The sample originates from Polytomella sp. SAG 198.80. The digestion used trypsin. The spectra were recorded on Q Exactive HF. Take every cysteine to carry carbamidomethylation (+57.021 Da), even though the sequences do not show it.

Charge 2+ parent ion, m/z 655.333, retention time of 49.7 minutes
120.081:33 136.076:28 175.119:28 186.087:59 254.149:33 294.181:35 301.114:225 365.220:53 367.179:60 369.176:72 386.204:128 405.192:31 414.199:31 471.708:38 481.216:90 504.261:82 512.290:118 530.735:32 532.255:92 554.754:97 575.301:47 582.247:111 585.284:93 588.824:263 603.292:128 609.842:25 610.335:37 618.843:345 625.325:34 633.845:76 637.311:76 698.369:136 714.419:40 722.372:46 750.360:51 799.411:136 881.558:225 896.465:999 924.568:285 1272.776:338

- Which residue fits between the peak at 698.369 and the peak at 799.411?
  Gap of 101.042 observed, consistent with residue mass 101.048 for threonine (T).

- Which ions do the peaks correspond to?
  120.08  F immonium
186.09  b3
294.18  y2
301.11  b4
365.22  y3
386.20  a5
405.19  int WFA
414.20  b5
512.29  y4
532.26  int PTWF
603.29  int PTWFA
698.37  y5
750.36  int PTWFAF
799.41  y6
896.47  y7

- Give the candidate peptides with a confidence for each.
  {"GGADIPTWFAFK": "99%"}